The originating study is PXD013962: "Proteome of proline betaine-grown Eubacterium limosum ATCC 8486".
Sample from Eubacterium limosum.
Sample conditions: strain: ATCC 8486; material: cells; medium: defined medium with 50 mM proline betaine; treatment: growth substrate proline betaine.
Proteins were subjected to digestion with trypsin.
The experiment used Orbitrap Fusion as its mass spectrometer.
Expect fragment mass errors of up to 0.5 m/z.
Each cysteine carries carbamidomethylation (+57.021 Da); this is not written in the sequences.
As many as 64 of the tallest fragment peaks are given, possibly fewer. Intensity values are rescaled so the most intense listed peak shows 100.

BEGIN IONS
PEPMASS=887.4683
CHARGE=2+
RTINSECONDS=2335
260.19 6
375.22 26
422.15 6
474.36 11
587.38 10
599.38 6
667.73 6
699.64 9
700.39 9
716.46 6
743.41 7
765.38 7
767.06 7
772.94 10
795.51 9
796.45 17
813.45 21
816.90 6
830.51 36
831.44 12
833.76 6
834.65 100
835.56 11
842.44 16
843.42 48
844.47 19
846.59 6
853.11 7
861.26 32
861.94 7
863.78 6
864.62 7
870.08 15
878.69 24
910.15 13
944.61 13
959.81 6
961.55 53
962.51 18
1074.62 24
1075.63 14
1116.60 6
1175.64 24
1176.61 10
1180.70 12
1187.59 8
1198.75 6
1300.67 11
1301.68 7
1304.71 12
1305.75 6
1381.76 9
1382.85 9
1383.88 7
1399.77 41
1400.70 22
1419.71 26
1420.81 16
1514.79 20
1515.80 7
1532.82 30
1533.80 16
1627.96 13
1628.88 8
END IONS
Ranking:
1. LQIDETLMNELVDLK (99%)
Modifications: none; Share of listed intensity explained: 60%; Cleavages seen: 13 of 14; Protein's organism: Eubacterium limosum; Observed mass: 1772.922 Da; Order not shown by the fragments: L1-Q2
What each peak is: {"y2": 260.19, "y3": 375.22, "y4": 474.36, "y5": 587.38, "b5": 599.38, "b6": 700.39, "y6": 716.46, "y13 2+": 767.06, "b7-H2O": 795.51, "b7-NH3": 796.45, "b7": 813.45, "y7": 830.51, "y7 iso1": 831.44, "prec-H2O 2+": 878.69, "b8": 944.61, "y8": 961.55, "y8 iso1": 962.51, "y9": 1074.62, "y9 iso1": 1075.63, "y10": 1175.64, "y10 iso1": 1176.61, "b10": 1187.59, "b11": 1300.67, "b11 iso1": 1301.68, "y11": 1304.71, "y11 iso1": 1305.75, "b12-H2O": 1381.76, "b12": 1399.77, "b12 iso1": 1400.70, "y12": 1419.71, "y12 iso1": 1420.81, "b13": 1514.79, "y13": 1532.82, "y13 iso1": 1533.80, "b14": 1627.96, "b14 iso1": 1628.88}